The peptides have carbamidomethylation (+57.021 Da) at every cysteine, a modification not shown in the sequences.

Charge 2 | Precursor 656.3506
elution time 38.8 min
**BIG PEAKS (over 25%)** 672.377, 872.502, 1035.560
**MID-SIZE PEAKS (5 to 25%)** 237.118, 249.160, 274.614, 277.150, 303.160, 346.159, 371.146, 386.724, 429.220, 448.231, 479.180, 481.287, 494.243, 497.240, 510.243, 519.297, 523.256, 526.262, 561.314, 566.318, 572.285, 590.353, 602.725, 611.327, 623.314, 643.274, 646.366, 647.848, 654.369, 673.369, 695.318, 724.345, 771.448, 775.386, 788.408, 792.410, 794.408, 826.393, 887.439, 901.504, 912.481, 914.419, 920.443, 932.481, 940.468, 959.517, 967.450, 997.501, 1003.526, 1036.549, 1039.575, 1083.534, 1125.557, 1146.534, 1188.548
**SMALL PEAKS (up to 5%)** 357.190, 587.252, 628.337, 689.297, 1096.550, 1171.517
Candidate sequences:
#1 YIYTVPVMTPK	0.90
PTMs: none
Formula: C63H98N12O16S
Monoisotopic mass: 1310.6944 Da
Precursor mass error: -5.9 ppm
Share of listed intensity explained: 45%
Bond coverage: 4 of 10
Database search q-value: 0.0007
Species: Flavobacterium johnsoniae
Neutral mass: 1310.687 Da
Order taken from the database: Y1-I2, P6-K11
What each peak is: 249.160 a2, 429.220 int(PVMT), 523.256 b4-H2O, 566.318 y10-NH3 2+, 647.848 parent-NH3 2+, 654.369 y6-H2O, 672.377 y6, 771.448 y7, 872.502 y8, 1035.560 y9

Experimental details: Biological source: Flavobacterium johnsoniae. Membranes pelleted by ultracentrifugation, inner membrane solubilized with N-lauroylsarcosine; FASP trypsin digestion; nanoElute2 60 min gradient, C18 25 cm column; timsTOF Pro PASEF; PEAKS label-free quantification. For digestion, trypsin was used. Acquisition was done on timsTOF Pro.